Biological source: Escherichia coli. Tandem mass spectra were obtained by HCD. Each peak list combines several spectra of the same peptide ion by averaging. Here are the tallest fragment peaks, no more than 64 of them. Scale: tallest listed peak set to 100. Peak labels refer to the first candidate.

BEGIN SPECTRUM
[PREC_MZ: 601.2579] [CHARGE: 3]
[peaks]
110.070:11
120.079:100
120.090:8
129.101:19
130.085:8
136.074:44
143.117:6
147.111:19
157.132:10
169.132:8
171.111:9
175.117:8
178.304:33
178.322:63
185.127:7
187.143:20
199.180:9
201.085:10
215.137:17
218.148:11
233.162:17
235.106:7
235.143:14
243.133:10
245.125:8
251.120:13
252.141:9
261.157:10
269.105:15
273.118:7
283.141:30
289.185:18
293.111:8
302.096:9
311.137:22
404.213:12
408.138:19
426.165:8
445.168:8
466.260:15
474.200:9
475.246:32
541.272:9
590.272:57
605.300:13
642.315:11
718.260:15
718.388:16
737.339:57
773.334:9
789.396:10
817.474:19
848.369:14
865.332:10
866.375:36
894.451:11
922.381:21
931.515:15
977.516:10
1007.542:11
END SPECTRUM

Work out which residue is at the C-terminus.
It is lysine (K).

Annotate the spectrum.
y1 (147.111) | y2 (218.148) | y3 (289.185) | y4 (404.213) | y5 (475.246) | y6 (590.272) | y7 (737.339) | y8 (866.375) | b2 (311.137) | b3 (474.200) | b5 (718.260) | b6 (865.332) | y1-H2O (129.101) | y1-NH3 (130.085) | y8-H2O (848.369) | a2 (283.141) | internal-AE (201.085) | internal-YE (293.111) | internal-DAD (302.096) | internal-YED (408.138) | immonium F (120.079) | immonium Y (136.074)

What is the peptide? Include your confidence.
YFYEDFAEFDADAAK, 0.99